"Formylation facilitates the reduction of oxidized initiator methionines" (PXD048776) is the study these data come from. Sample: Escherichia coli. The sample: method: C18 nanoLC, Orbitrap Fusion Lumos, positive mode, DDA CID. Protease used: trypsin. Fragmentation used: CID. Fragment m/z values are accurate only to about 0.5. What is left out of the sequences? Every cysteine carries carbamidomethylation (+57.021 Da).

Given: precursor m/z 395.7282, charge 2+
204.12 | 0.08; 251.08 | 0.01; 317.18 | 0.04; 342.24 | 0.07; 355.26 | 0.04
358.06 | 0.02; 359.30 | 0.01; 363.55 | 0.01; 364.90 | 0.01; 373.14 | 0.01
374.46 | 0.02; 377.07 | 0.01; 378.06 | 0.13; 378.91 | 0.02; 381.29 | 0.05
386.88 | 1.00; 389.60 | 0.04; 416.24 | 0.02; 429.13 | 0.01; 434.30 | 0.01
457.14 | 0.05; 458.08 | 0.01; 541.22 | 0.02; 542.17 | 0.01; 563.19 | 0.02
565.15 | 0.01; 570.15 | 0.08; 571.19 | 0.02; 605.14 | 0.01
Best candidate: QVM[Oxidation]VIGK (99%)
Chemical formula: C34H63N9O10S | Error: -0.0 ppm | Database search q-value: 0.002 | Source protein: Pyridoxine/pyridoxamine 5'-phosphate oxidase (pdxH, Q8X647) | Protein's organism: Escherichia coli | Order not shown by the fragments: Q1-V4, G6-K7
Peak identities: [(204.12, "y2"), (317.18, "y3"), (358.06, "b3-NH3"), (457.14, "b4-NH3"), (570.15, "b5-NH3"), (386.88, "parent-H2O^2"), (458.08, "b4-NH3+i"), (571.19, "b5-NH3+i")]